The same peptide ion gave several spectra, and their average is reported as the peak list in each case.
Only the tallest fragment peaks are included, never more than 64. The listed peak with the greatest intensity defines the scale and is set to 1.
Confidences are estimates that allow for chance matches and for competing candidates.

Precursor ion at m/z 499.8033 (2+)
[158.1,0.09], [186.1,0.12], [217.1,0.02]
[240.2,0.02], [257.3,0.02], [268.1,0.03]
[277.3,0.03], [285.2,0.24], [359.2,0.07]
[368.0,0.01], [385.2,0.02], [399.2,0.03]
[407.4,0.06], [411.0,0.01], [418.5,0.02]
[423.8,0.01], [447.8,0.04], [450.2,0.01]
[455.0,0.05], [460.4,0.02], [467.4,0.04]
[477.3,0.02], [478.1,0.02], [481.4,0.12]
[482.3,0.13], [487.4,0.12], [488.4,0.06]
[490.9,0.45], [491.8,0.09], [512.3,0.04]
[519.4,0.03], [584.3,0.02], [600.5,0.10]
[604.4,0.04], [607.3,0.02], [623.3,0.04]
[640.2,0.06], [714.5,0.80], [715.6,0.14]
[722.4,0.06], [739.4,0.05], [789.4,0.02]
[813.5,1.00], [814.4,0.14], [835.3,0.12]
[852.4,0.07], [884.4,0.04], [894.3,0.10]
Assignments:
* 158.1 = a(2)
* 186.1 = b(2)
* 268.1 = b(3)-NH3
* 285.2 = b(3)
* 359.2 = y(3)
* 399.2 = b(4)
* 407.4 = y(7)^2+
* 487.4 = y(4)
* 490.9 = precursor-H2O^2+
* 512.3 = b(5)
* 600.5 = y(5)
* 623.3 = b(6)-NH3
* 640.2 = b(6)
* 714.5 = y(6)
* 715.6 = y(6) M+1
* 722.4 = b(7)-NH3
* 739.4 = b(7)
* 813.5 = y(7)
* 814.4 = y(7) M+1
* 835.3 = b(8)-NH3
* 852.4 = b(8)
Best match: NAVNLQVLK - firm
Chemical formula: C44H79N13O13; From protein: mRNA-decapping enzyme subunit 1 (dcp1, Q9P805); Taxon: Schizosaccharomyces pombe; Residues whose order the peaks leave open: N1-A2

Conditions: Origin (species): Schizosaccharomyces pombe. Peptides were fragmented with CID. Fragment masses are of low resolution, good to about 0.5 m/z.